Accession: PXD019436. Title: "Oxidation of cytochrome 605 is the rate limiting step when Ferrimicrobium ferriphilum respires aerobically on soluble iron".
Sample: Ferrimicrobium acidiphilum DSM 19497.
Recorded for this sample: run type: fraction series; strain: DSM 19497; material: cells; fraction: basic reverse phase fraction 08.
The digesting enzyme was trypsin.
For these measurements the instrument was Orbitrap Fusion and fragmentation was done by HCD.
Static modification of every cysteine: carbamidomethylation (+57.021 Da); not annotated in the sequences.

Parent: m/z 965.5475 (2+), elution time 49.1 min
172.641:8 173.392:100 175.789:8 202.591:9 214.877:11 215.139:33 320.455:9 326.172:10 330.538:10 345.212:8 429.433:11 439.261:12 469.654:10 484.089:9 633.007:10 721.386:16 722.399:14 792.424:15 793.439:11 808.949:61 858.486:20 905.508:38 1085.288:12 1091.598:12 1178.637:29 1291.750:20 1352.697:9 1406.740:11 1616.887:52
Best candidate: TLVPLDISSVLASVTATSR (0.90)
Theoretical neutral mass: 1929.0783 Da; Error: +1.1 ppm; Intensity explained: 51%; Bonds covered: 8 of 18; Protein's organism: Ferrimicrobium acidiphilum; Neutral mass: 1929.080 Da
Interpreted peaks:
172.641 8 ?
173.392 100 ?
175.789 8 ?
202.591 9 ?
214.877 11 ?
215.139 33 b2
320.455 9 ?
326.172 10 PLD internal
330.538 10 ?
345.212 8 ?
429.433 11 ?
439.261 12 ?
469.654 10 ?
484.089 9 ?
633.007 10 ?
721.386 16 y7
722.399 14 ?
792.424 15 y8
793.439 11 ?
808.949 61 y16++
858.486 20 y17++
905.508 38 y9
1085.288 12 ?
1091.598 12 y11
1178.637 29 y12
1291.750 20 ?
1352.697 9 ?
1406.740 11 y14
1616.887 52 y16